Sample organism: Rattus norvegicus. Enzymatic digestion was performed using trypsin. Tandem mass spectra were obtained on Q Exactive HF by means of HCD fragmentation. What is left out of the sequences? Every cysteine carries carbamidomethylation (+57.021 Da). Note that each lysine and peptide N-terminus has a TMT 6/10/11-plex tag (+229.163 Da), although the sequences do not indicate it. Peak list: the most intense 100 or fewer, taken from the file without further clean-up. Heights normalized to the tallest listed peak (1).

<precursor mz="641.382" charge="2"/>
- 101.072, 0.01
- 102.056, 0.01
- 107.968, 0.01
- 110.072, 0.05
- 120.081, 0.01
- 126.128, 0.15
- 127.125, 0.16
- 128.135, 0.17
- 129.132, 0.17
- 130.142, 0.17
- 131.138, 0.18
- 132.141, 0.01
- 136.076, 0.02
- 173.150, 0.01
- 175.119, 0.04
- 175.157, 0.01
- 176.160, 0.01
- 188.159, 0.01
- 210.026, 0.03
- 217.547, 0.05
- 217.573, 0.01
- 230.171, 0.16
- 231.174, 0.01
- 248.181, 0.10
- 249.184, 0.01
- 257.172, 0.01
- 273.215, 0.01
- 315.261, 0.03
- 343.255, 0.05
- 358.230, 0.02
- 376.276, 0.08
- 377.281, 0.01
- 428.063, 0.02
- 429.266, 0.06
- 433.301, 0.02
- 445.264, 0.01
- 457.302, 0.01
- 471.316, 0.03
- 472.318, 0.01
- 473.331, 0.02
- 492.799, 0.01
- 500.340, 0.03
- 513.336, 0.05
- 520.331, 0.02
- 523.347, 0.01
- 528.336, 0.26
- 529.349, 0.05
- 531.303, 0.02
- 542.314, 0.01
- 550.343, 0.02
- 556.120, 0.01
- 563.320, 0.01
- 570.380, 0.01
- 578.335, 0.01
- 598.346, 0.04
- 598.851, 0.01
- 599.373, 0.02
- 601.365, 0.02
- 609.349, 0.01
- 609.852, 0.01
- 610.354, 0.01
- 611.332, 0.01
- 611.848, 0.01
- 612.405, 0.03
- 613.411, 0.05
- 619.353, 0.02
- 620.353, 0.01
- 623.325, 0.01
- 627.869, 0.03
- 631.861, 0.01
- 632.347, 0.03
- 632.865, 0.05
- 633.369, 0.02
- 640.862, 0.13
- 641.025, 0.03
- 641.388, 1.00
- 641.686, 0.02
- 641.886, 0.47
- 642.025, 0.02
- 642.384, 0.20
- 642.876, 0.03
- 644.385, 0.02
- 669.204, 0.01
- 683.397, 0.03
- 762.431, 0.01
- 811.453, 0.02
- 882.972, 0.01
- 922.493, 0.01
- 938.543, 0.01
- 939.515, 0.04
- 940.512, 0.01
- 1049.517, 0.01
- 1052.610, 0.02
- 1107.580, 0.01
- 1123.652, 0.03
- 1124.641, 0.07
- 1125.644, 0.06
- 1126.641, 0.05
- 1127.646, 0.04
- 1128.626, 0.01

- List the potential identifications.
  IQQYSGK (99%)

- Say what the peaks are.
  376.276 y1, 433.301 y2, 520.331 y3, 683.397 y4, 811.453 y5, 939.515 y6, 343.255 b1, 471.316 b2, 599.373 b3, 762.431 b4, 922.493 y6-NH3, 315.261 a1, 632.865 precursor-NH3^2, 641.388 precursor^2, 101.072 immonium Q, 136.076 immonium Y, 230.171 tag ion, 126.128 reporter ion, 127.125 reporter ion, 128.135 reporter ion, 129.132 reporter ion, 130.142 reporter ion, 131.138 reporter ion, 132.141 reporter ion M+1, 231.174 tag ion M+1, 377.281 y1 M+1, 472.318 b2 M+1, 633.369 precursor-NH3^2 M+1, 641.886 precursor^2 M+1, 642.384 precursor^2 M+2, 940.512 y6 M+1

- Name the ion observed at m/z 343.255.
  m/z 343.255 is labelled b1, which refers to the first residue (I), charge 1+.

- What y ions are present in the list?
  y1, y2, y3, y4, y5 and y6.